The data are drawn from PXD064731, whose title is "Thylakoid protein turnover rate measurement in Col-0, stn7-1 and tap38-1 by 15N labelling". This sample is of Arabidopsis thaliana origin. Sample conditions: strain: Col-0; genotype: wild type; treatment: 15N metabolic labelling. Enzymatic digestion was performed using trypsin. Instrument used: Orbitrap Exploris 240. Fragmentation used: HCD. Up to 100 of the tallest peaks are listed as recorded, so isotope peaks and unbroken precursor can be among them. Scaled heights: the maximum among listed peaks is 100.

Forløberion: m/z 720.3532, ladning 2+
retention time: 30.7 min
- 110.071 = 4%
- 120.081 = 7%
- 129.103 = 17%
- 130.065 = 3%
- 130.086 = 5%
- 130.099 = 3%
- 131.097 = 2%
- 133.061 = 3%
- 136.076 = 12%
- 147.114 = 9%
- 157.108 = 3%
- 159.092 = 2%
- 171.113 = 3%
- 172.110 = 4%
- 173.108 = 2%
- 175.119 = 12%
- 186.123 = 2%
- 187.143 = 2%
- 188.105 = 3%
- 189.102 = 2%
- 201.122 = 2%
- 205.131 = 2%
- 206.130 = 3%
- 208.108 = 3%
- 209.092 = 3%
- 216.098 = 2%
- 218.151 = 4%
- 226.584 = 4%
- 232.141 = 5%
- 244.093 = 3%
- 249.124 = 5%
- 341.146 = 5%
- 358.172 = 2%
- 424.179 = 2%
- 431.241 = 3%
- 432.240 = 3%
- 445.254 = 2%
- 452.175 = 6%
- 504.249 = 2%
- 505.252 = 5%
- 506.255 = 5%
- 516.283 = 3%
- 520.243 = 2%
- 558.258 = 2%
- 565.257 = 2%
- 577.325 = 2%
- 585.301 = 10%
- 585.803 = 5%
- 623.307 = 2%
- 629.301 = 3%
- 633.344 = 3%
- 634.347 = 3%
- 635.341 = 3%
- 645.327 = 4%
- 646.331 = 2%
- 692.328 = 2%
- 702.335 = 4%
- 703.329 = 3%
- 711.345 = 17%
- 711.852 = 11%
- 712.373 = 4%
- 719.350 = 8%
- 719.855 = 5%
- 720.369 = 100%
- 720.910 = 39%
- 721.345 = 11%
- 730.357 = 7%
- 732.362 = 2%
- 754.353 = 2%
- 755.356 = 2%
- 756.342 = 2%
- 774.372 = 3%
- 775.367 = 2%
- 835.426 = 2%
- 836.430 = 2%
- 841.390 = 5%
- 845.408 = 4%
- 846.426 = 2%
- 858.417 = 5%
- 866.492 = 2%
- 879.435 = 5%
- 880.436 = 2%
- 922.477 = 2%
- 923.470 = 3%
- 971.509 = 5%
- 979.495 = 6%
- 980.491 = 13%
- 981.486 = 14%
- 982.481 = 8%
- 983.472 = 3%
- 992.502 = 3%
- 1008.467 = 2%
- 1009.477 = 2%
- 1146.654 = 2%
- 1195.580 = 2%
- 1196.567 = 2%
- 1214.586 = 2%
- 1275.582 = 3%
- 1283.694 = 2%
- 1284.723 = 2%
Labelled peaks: 147.114 -> y1 | 218.151 -> y2 | 558.258 -> y5 | 629.301 -> y6 | 730.357 -> y7 | 858.417 -> y8 | 971.509 -> y9 | 1214.586 -> y11 | 341.146 -> b3 | 129.103 -> y1-18 | 130.086 -> y1-17 | 201.122 -> y2-17 | 841.390 -> y8-17 | 1196.567 -> y11-18 | 208.108 -> b2-18 | 209.092 -> b2-17 | 452.175 -> b4-17 | 565.257 -> b5-17 | 692.328 -> b6-18 | 1275.582 -> b12-18 | 711.345 -> p-18^2 | 159.092 -> imm W | 711.852 -> p-18^2 M+1
Leading candidate: QPDQLQTAD(-h2o)GWAK
P(correct): 0.80
Also possible: another sequence or form (0.20)
Observed mass: 1438.692 Da